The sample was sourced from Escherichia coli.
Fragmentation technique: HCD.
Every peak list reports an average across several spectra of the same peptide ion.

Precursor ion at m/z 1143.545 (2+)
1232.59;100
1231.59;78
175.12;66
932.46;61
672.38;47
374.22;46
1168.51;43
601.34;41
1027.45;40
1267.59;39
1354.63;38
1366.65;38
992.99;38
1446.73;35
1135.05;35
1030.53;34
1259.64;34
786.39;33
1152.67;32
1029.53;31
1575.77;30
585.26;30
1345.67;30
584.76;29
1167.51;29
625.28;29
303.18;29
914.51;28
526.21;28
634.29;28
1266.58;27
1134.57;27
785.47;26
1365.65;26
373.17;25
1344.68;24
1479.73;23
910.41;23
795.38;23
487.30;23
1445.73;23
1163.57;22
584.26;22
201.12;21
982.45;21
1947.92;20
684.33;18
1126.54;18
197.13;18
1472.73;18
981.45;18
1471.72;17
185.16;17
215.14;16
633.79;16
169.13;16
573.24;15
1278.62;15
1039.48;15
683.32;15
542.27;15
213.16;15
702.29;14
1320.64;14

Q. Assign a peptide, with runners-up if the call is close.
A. WDRDELPDVIDALANEMQR
Confidence: secure

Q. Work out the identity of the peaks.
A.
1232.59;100 [?]
1231.59;78 [?]
175.12;66 [y1]
932.46;61 [y8]
672.38;47 [?]
374.22;46 [?]
1168.51;43 [?]
601.34;41 [?]
1027.45;40 [b8]
1267.59;39 [?]
1354.63;38 [b11]
1366.65;38 [?]
992.99;38 [y17²⁺]
1446.73;35 [?]
1135.05;35 [?]
1030.53;34 [?]
1259.64;34 [y11]
786.39;33 [?]
1152.67;32 [?]
1029.53;31 [?]
1575.77;30 [?]
585.26;30 [?]
1345.67;30 [?]
584.76;29 [?]
1167.51;29 [?]
625.28;29 [?]
303.18;29 [y2]
914.51;28 [?]
526.21;28 [?]
634.29;28 [?]
1266.58;27 [?]
1134.57;27 [?]
785.47;26 [?]
1365.65;26 [?]
373.17;25 [?]
1344.68;24 [?]
1479.73;23 [?]
910.41;23 [?]
795.38;23 [?]
487.30;23 [?]
1445.73;23 [?]
1163.57;22 [?]
584.26;22 [?]
201.12;21 [?]
982.45;21 [?]
1947.92;20 [?]
684.33;18 [?]
1126.54;18 [?]
197.13;18 [?]
1472.73;18 [y13 13C]
981.45;18 [?]
1471.72;17 [y13]
185.16;17 [?]
215.14;16 [?]
633.79;16 [?]
169.13;16 [?]
573.24;15 [b4]
1278.62;15 [?]
1039.48;15 [?]
683.32;15 [?]
542.27;15 [?]
213.16;15 [?]
702.29;14 [b5]
1320.64;14 [?]